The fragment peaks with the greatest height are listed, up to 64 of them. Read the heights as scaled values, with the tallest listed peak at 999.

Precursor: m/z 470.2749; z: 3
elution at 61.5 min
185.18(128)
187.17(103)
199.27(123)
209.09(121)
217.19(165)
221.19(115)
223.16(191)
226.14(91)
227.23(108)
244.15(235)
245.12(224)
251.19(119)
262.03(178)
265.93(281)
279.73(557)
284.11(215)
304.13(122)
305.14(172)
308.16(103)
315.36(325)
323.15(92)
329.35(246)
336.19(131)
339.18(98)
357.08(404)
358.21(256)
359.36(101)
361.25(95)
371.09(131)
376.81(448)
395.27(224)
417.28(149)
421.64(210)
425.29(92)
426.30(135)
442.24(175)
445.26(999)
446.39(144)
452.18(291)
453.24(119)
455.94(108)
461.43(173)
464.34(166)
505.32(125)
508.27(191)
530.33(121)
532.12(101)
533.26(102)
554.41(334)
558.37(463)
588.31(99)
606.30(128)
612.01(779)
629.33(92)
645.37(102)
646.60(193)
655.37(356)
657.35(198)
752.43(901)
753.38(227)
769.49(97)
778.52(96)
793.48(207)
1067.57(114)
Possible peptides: {"HLGHLVPFIFTK": "near certain, 99%"}
Mods: none
Precursor mass error: +0.1 ppm
Bonds covered: 8 of 11
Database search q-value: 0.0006
Organism: Mus musculus
Termini: one end was not made by the enzyme
Fragment assignments:
185.18(128) <none>
187.17(103) <none>
199.27(123) <none>
209.09(121) <none>
217.19(165) <none>
221.19(115) <none>
223.16(191) <a2 or b4(2+)>
226.14(91) <none>
227.23(108) <none>
244.15(235) <none>
245.12(224) <none>
251.19(119) <b2>
262.03(178) <none>
265.93(281) <none>
279.73(557) <b5(2+)>
284.11(215) <none>
304.13(122) <none>
305.14(172) <none>
308.16(103) <b3>
315.36(325) <none>
323.15(92) <none>
329.35(246) <b6(2+)>
336.19(131) <none>
339.18(98) <none>
357.08(404) <none>
358.21(256) <none>
359.36(101) <none>
361.25(95) <none>
371.09(131) <none>
376.81(448) <y6(2+)>
395.27(224) <y3>
417.28(149) <none>
421.64(210) <none>
425.29(92) <none>
426.30(135) <y7(2+)>
442.24(175) <b8-18(2+)>
445.26(999) <b4>
446.39(144) <b4 iso1>
452.18(291) <none>
453.24(119) <none>
455.94(108) <none>
461.43(173) <none>
464.34(166) <parent-18(3+)>
505.32(125) <none>
508.27(191) <y4>
530.33(121) <a5>
532.12(101) <none>
533.26(102) <none>
554.41(334) <none>
558.37(463) <b5>
588.31(99) <none>
606.30(128) <none>
612.01(779) <none>
629.33(92) <none>
645.37(102) <none>
646.60(193) <none>
655.37(356) <y5>
657.35(198) <b6>
752.43(901) <y6>
753.38(227) <y6 iso1>
769.49(97) <none>
778.52(96) <none>
793.48(207) <none>
1067.57(114) <none>

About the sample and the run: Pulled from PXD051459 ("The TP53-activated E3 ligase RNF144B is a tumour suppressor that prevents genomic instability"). The material is from Mus musculus. The study asks which proteins the TP53 target E3 ubiquitin ligase RNF144B controls during suppression of transformation. Oncogene-expressing (E1A and HRas G12V) mouse embryonic fibroblasts carrying a control shRNA against Renilla luciferase or an shRNA against Rnf144b were compared by label-free steady-state proteomics in three biological replicates each. The sample: material: oncogene-expressing (E1A, HRas G12V) mouse embryonic fibroblasts; genotype: control shRNA (Renilla); medium: DMEM with 10% FBS. The protease used was trypsin. Fragmentation: HCD; instrument: Orbitrap Eclipse. Fragments were measured at unit resolution, so match them within 0.5 m/z.